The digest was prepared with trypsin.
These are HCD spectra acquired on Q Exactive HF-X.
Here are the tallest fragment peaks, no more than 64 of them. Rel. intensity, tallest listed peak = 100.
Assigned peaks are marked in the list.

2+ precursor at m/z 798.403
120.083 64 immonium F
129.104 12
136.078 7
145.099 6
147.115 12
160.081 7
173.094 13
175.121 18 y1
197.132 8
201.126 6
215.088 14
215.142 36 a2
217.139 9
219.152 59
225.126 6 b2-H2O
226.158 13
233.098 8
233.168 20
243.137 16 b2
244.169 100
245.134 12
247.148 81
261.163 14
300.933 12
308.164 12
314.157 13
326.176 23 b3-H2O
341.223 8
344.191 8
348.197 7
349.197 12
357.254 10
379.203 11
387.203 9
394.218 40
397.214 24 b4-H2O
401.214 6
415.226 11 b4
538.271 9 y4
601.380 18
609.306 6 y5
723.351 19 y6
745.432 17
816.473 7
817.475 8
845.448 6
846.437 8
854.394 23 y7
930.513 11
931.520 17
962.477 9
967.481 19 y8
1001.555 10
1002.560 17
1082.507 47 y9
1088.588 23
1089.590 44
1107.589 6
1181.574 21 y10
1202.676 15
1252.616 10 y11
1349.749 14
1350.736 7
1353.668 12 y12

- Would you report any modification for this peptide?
  No modification to report.

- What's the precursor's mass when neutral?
  Neutral mass: 1594.791 Da; formula: (m/z − 1.00728) × 2.

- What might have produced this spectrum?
  EITAVDLMNATFDR [0.99]
Likely also present: FVFLSANAGSPFIPK (2+, m/z 797.95): y1 147.115, y2 244.169, b2 247.148, y3 357.254, b3 394.218, y5 601.380, y7 745.432, y8 816.473, y9 930.513, y10 1001.555, y11 1088.588